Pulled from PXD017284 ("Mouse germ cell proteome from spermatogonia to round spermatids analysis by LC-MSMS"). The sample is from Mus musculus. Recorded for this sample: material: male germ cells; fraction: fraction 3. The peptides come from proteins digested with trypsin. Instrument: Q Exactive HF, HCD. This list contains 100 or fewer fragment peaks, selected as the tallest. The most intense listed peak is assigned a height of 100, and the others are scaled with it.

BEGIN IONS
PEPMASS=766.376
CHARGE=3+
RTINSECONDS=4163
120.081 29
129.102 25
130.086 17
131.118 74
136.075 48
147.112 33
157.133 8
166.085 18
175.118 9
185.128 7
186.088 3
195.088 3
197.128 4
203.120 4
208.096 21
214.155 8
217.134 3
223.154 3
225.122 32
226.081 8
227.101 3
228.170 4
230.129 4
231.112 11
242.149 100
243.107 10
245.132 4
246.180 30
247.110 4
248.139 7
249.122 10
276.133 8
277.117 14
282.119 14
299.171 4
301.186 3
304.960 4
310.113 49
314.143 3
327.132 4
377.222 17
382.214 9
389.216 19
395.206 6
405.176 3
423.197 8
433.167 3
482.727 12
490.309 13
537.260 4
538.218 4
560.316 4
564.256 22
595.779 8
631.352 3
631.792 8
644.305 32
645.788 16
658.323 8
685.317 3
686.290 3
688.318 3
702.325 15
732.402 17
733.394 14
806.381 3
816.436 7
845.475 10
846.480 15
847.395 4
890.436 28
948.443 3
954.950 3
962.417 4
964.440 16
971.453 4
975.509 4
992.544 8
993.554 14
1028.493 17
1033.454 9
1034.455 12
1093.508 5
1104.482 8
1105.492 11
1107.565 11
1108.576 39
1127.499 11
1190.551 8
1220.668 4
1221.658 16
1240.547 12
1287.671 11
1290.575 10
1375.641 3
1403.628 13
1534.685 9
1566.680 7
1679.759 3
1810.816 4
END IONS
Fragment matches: 120.081 imm. F | 129.102 y1-H2O | 130.086 y1-NH3 | 136.075 imm. Y | 147.112 y1 | 214.155 a2 | 225.122 b2-NH3 | 228.170 y2-H2O | 242.149 b2 | 246.180 y2 | 377.222 y3 | 389.216 b3 | 405.176 int QFE | 433.167 int PGDY | 490.309 y4 | 816.436 y6 | 890.436 y16²⁺ | 954.950 y17²⁺ | 971.453 y8-NH3 | 1028.493 y18²⁺ | 1107.565 b10-H2O
First choice: LQFEPAGRPESPGDYYLMVK
How sure: fairly confident, 90%
Mods: none
Theoretical neutral mass: 2296.1198 Da
Intensity explained: 36%
Cleavages seen: 8 of 19
Protein match: Exonuclease 3'-5' domain-containing protein 2 (Exd2, Q8VEG4)
Further peaks fit a co-eluting peptide: LANQAADYFGDAFK [z=2] - 185.128 b2 | 299.171 b3 | 847.395 b8 | 962.417 y8 | 1033.454 y9